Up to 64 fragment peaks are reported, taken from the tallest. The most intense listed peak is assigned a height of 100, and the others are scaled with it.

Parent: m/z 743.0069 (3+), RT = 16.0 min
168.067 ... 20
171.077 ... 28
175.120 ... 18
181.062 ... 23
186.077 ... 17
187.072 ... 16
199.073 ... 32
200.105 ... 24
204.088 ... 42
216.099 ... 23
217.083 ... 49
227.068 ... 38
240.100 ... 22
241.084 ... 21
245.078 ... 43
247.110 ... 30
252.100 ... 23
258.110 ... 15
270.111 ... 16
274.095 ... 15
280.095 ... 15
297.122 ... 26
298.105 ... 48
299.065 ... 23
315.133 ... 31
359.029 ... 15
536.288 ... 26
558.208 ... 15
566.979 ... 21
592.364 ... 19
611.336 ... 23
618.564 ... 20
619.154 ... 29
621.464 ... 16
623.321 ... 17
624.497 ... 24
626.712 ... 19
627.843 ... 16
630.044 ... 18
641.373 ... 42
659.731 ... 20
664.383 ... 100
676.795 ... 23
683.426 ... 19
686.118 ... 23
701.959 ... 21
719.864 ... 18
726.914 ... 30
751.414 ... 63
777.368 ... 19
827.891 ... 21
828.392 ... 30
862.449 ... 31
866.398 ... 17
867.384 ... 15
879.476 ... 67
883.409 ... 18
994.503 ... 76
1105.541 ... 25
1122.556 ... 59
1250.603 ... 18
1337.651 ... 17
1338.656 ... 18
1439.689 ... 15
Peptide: EDAQETDTSQQDQSPTYRK (99%)
PTMs: none
Formula: C89H139N27O40
Monoisotopic mass: 2225.9673 Da
Mass error: +14.2 ppm
Observed mass: 2225.999 Da
Termini: one end was not made by the enzyme
Order not fixed by the main ion series: E1-D2, A3-E5, D7-T8, S9-Q10, P15-K19
Annotated peaks: 664.383: y5+; 751.414: y6+; 879.476: y7+; 994.503: y8+; 1122.556: y9+; 1337.651: y11+; 777.368: y13++; 827.891: y14++; 245.078: b2+; 862.449: y7-NH3+; 1105.541: y9-NH3+; 883.409: y15-H2O++; 227.068: b2-H2O+; 298.105: b3-H2O+; 217.083: a2+; 187.072: DA internal; 200.105: AQ internal; 216.099: SQ internal; 240.100: QE-H2O internal; 258.110: QE internal; 315.133: DAQ internal; 828.392: y14++ M+1; 1338.656: y11+ M+1

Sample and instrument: Species listed for the study: Rattus norvegicus and Cavia porcellus. Experimental condition: run type: fraction series; material: cochlea (whole tissue); health: healthy; extract: SDS-PAGE in-gel trypsin digest; fraction: gel slice 4. Digestion of the proteins employed trypsin. Fragment spectra were generated by HCD and measured on Q Exactive.